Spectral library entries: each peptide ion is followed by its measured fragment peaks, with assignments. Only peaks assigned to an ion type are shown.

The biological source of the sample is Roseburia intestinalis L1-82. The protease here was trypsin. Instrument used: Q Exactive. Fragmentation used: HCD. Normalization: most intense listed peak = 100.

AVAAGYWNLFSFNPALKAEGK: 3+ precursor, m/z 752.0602
159.092 <37> <immonium W>
169.097 <7> <internal PA>
171.113 <100> <b2>
200.103 <15> <internal AAG>
200.139 <10> <internal KA>
204.134 <24> <y2>
228.134 <8> <internal NL>
242.150 <60> <b3>
301.129 <27> <internal WN>
315.166 <8> <y3-H2O>
333.177 <9> <y3>
350.150 <8> <internal YW>
363.166 <9> <internal AAGY>
404.214 <24> <y4>
407.245 <7> <y8^2+>
410.276 <9> <internal PALK>
414.214 <9> <internal WNL>
464.193 <7> <internal YWN>
532.309 <26> <y5>
610.356 <9> <internal PALKAE>
645.392 <13> <y6>
654.850 <7> <y12^2+>
813.482 <49> <y8>
861.454 <8> <y15^2+>
927.526 <17> <y9>
1042.532 <7> <y19^2+>
1074.597 <13> <y10>
1161.626 <36> <y11>
1308.695 <37> <y12>
1421.779 <10> <y13>
1535.822 <11> <y14>
1536.825 <12> <y14 iso1>
Probability correct: 0.99

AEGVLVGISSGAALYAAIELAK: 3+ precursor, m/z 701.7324
147.113 <24> <y1>
157.133 <20> <internal AL-CO>
171.113 <19> <internal GI>
173.092 <27> <a2>
185.128 <19> <internal AL>
201.087 <47> <b2>
207.113 <100> <internal YA-CO>
215.139 <17> <internal IE-CO>
218.150 <23> <y2>
235.107 <98> <internal YA>
243.134 <22> <internal IE>
258.108 <47> <b3>
270.181 <29> <internal GVL>
306.144 <20> <internal YAA>
314.170 <26> <internal AIE>
329.181 <37> <a4>
331.234 <41> <y3>
357.176 <37> <b4>
385.208 <19> <internal AAIE>
442.266 <23> <y4-H2O>
460.276 <33> <y4>
470.261 <21> <b5>
569.330 <23> <b6>
573.360 <35> <y5>
644.397 <58> <y6>
715.434 <94> <y7>
878.497 <94> <y8>
991.580 <24> <y9>
1062.623 <19> <y10>
1112.595 <27> <b13>
Probability correct: 0.99

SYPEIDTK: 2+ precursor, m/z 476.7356
70.066 <43> <immonium P>
74.061 <4> <immonium T>
84.045 <4> <immonium E-H2O>
84.081 <15> <immonium K-NH3>
86.097 <27> <immonium L/I>
102.055 <4> <immonium E>
129.102 <24> <y1-H2O>
130.086 <5> <y1-NH3>
136.076 <20> <immonium Y>
147.113 <11> <y1>
199.108 <10> <internal PE-CO>
223.108 <100> <a2>
227.102 <21> <internal PE>
230.150 <5> <y2-H2O>
248.160 <31> <y2>
251.102 <4> <b2>
340.186 <4> <internal PEI>
351.687 <12> <y6^2+>
363.187 <7> <y3>
455.213 <18> <internal PEID>
605.313 <5> <y5>
702.366 <26> <y6>
Probability correct: 0.98

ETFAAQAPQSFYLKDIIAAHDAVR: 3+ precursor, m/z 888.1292
200.103 <25> <internal AQ>
203.103 <12> <a2>
213.087 <50> <b2-H2O>
219.113 <25> <internal FA>
226.118 <34> <internal PQ>
231.097 <25> <b2>
271.140 <23> <internal AAQ>
313.150 <23> <internal PQS>
320.160 <12> <internal TFA>
345.224 <44> <y3>
360.155 <64> <b3-H2O>
378.165 <26> <b3>
431.192 <46> <b4-H2O>
449.203 <17> <b4>
460.252 <14> <y4>
502.230 <26> <b5-H2O>
520.240 <12> <b5>
597.310 <20> <y5>
668.347 <28> <y6>
739.384 <45> <y7>
852.468 <38> <y8>
859.965 <15> <y15^2+>
965.555 <25> <y9>
972.520 <100> <y17^2+>
1008.039 <44> <y18^2+>
1063.557 <29> <y10-NH3>
1072.071 <13> <y19^2+>
1080.580 <46> <y10>
1107.586 <25> <y20^2+>
1208.674 <47> <y11>
1321.763 <26> <y12>
1484.822 <29> <y13>
1718.920 <12> <y15>
1944.039 <11> <y17>
Probability correct: 0.99